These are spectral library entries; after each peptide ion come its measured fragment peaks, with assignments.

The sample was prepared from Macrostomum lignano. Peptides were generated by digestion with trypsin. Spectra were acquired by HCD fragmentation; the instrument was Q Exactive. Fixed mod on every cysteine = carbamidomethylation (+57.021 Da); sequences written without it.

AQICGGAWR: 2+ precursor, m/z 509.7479
101.07 24 imm(Q)
110.07 11
112.09 16 imm(R-NH3)
120.08 34
129.07 16 internal GA
129.10 21
131.12 52
133.04 71 imm(C(cam))
136.08 16
155.08 35
157.11 10 y1-H2O
157.13 16
158.09 37 y1-NH3
159.09 59 imm(W)
166.05 120
172.11 62 a2
175.12 187 y1
178.05 22
183.08 425 b2-NH3
196.14 26
197.13 42
200.10 999 b2
210.03 15
214.15 30 internal QI-CO
218.06 15 internal CG
224.14 11
225.12 11
242.15 19 internal QI
246.13 25 internal IC-CO
250.15 13
251.14 13
257.10 18
258.12 13 internal AW
268.17 24
274.12 39 internal IC
275.08 37 internal CGG
296.16 10 b3-NH3
313.19 55 b3
318.12 19
327.15 13
344.17 84 y2-NH3
344.65 15
346.12 51 internal CGGA
353.66 52 y6(2+)
361.20 44 y2
372.17 13 internal GGAW
404.22 12
410.20 11 y7(2+)
415.21 13 y3-NH3
431.21 12
432.23 19 y3
465.22 59
489.26 62 y4
504.20 16
518.31 10
529.25 23 y5-NH3
532.20 17
546.28 375 y5
615.30 13
689.28 49 y6-NH3
706.31 717 y6
728.38 22
802.37 18 y7-NH3
819.39 662 y7
930.42 102 y8-NH3
Confidence in the match: 0.99

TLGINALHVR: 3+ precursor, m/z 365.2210
101.07 167
110.07 77 imm(H)
120.08 37
126.13 10
129.10 10
136.08 26
142.12 65
143.12 748 internal LG-CO
147.11 12
155.12 15
158.09 76 y1-NH3
169.13 41
171.11 125 internal LG
175.12 176 y1
186.09 32 internal NA
187.14 999 a2
206.13 15 y3(2+)
209.14 17 internal HV-CO
209.20 87
209.21 187
215.14 70 b2
228.13 11 internal IN
237.13 26 internal HV
251.15 16 internal LH
254.16 12
257.16 11 y2-NH3
262.67 12 y4(2+)
274.19 105 y2
285.16 105 internal GIN
299.17 15 internal INA
303.18 12
322.19 15 internal ALH
338.18 11
346.70 11 y6-NH3(2+)
355.21 38 y6(2+)
356.19 40 internal GINA
376.21 12
394.22 51 y3-NH3
411.25 250 y3
436.23 35 internal NALH
440.26 12 y8(2+)
469.27 11
507.31 10 y4-NH3
524.33 153 y4
534.32 12
595.37 194 y5
605.35 33
629.34 12
692.39 75 y6-NH3
709.41 410 y6
720.38 32
879.51 14 y8
Confidence in the match: 0.99

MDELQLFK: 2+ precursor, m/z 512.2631
101.07 30 imm(Q)
104.05 315 imm(M)
120.08 119 imm(F)
129.10 99 y1-H2O
147.11 57 y1
174.06 39
208.96 103
208.97 999
219.08 33 a2
242.15 52
245.08 95
247.07 39 b2
294.18 91 y2
371.19 31 internal ELQ
407.27 33 y3
464.25 42
648.40 33 y5
777.45 35 y6
803.79 29
892.48 126 y7
Confidence in the match: 0.99

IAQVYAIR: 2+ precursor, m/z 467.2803
101.07 613 imm(Q)
102.06 121
104.05 160
110.07 194
115.09 36
116.07 34
118.12 28
120.08 521
127.05 29
129.07 35
129.10 435
130.05 34
130.09 167
136.08 568 imm(Y)
141.10 60
143.12 122
147.11 259
156.08 58
157.13 771 a2
158.09 60 y1-NH3
159.09 37
169.10 103
169.13 126
171.11 279
172.11 39 internal AQ-CO
173.09 37
173.13 33
175.12 715 y1
178.02 51
178.05 32
182.13 129
183.08 48
183.11 166
185.09 45
185.13 459 b2
185.17 236
196.03 29
200.10 260 internal AQ
200.14 188 internal QV-CO
201.12 41
202.16 42
209.21 190
209.22 238
209.23 661
209.24 96
210.12 55
211.11 31
213.16 39
215.14 33
217.14 142
218.15 36
228.13 91 internal QV
235.11 50 internal YA
235.14 29 internal VY-CO
256.02 211
261.66 41 y4(2+)
263.14 47 internal VY
265.12 38
271.18 168 y2-NH3
275.21 31
284.20 217
288.20 167 y2
293.11 29
299.17 44 internal AQV
313.19 294 b3
333.18 117
342.21 56 y3-NH3
343.16 30
359.24 363 y3
361.54 116
366.21 230
371.16 167
374.17 137
393.71 30
420.21 116
445.21 77
460.88 31
488.28 33
499.25 43
500.26 48
502.20 32
505.28 95 y4-NH3
517.26 673
517.90 55
522.30 999 y4
617.32 94
621.37 904 y5
648.30 128
649.31 230
688.36 231
731.41 44
732.41 239 y6-NH3
749.43 845 y6
761.38 37
762.39 94
785.41 41
803.44 49 y7-NH3
818.41 35
819.41 370
820.47 780 y7
Confidence in the match: 0.99